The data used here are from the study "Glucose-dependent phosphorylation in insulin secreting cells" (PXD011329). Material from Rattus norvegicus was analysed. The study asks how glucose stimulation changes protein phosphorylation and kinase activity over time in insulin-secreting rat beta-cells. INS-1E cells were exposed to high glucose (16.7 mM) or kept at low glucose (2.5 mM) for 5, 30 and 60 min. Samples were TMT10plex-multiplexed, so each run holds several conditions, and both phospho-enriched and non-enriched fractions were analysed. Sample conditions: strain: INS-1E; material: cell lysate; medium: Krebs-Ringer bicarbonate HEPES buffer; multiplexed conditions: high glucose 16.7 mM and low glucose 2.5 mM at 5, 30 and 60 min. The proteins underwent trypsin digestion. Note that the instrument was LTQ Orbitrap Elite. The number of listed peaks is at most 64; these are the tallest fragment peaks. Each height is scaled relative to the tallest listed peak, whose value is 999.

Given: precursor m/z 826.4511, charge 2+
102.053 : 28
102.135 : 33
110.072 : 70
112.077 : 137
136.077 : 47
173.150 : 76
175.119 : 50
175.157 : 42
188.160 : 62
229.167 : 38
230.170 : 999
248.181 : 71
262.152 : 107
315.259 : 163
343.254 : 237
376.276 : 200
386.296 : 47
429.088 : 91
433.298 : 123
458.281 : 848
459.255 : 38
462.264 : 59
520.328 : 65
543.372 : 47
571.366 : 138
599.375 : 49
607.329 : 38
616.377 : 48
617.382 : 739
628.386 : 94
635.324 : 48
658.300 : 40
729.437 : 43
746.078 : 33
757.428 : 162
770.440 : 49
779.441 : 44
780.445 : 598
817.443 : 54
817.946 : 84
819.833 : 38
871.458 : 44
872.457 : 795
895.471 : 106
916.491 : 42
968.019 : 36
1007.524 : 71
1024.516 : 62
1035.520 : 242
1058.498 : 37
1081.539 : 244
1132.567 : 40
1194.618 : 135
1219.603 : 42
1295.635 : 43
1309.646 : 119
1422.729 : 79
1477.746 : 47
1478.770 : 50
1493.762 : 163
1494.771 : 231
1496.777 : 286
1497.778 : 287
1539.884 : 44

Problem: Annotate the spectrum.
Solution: y1+ at 376.276 | y2+ at 433.298 | y3+ at 520.328 | y4+ at 617.382 | y5+ at 780.445 | y6+ at 895.471 | y7+ at 1024.516 | y8+ at 1081.539 | y9+ at 1194.618 | y10+ at 1309.646 | b1+ at 343.254 | b2+ at 458.281 | b3+ at 571.366 | b4+ at 628.386 | b5+ at 757.428 | b6+ at 872.457 | b7+ at 1035.520 | b8+ at 1132.567 | b9+ at 1219.603 | y4-H2O+ at 599.375 | a1+ at 315.259 | a3+ at 543.372 | a5+ at 729.437 | a7+ at 1007.524 | parent-H2O++ at 817.443 | immonium Y at 136.077 | whole tag at 230.170 | parent-H2O++ 13C at 817.946

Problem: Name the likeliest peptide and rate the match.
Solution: (tmt)-LDLGEDYPSGK(tmt)
Estimated confidence: 99%
Other contenders: nothing close

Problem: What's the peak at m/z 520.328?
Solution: For m/z 520.328, the assignment is y3+: the last 3 residues (SGK), charge 1+.

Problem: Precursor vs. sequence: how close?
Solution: Calc. m/z 826.4508, error +0.4 ppm.

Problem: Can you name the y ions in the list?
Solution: y1, y2, y3, y4, y5, y6, y7, y8, y9 and y10.

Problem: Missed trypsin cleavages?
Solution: No site was missed.